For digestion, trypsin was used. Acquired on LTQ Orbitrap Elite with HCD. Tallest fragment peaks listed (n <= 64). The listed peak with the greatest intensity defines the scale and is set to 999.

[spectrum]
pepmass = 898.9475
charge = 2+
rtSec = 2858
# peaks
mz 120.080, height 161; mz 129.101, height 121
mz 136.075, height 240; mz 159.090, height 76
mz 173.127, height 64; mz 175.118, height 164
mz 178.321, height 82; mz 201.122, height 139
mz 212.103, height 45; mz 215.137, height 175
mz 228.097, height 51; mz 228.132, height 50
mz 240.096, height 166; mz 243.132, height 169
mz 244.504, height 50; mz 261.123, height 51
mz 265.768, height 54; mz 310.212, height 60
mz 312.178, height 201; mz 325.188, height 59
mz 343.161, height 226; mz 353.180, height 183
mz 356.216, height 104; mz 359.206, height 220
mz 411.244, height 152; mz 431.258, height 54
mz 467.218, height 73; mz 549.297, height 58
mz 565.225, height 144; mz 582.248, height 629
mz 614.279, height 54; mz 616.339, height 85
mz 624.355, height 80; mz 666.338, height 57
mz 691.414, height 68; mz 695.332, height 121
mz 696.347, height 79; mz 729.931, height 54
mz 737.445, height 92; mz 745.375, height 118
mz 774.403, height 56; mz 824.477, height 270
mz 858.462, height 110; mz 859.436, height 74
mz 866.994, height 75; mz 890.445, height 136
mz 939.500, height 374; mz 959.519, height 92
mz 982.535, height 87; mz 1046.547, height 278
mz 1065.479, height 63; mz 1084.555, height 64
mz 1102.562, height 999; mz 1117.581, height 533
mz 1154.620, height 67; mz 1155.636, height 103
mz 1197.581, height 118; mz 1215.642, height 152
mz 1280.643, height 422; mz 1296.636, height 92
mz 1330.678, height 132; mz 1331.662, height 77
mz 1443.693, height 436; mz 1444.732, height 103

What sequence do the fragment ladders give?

The 2+ precursor at m/z 898.9475 corresponds to a neutral mass of 1795.880 Da.

Take water plus a proton (19.018) as the start and read the y series from the C-terminus:
y1 175.118: +156.100 = R
y2 312.178: +137.060 = H
y3 411.244: +99.066 = V
y5 624.355: +213.111 = a gap (could be G + R, or N + V, in either order)
y6 737.445: +113.090 = L/I
y7 824.477: +87.032 = S
y8 939.500: +115.023 = D
y9 1102.562: +163.062 = Y
y10 1215.642: +113.080 = L/I
y11 1330.678: +115.036 = D
y12 1444.732: +114.054 = N
Subtract the last y ion from the whole peptide (MH+): 352.16 = a gap, not read here

From the N-terminus, the b series, with one proton (1.007) as its origin:
b(n) 240.096: +239.089 = a gap, not read here
b(n) 353.180: +113.084 = L/I
b(n) 467.218: +114.038 = N
b(n) 582.248: +115.030 = D
b(n) 695.332: +113.084 = L/I

Combined: [gap 239.089]LNDLYDSL[gap 213.111]VHR. These steps give only the mass of each gap. Any L could be I.

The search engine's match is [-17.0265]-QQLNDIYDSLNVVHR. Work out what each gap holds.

- [-17.0265]-QQ: calculated 239.091, observed 239.089
- NV: calculated 213.111, observed 213.111
The peptide's calculated mass is 1795.885 Da.

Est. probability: 0.99
Ions assigned: y9 (1102.562), b5 (582.248), y8 (939.500), y7 (824.477), imm Y (136.075), LND internal (343.161), y2 (312.178), b3 (353.180), b2 (240.096), y1 (175.118), y3 (411.244), y10 (1215.642), b5-17 (565.225), SL internal (201.122), precursor-17^2+ (890.445), y11 (1330.678), b6 (695.332), y12 (1444.732), y6 (737.445), y5 (624.355), b4 (467.218), SL-28 internal (173.127), y9-18 (1084.555), a3 (325.188), LN internal (228.132), a2 (212.103)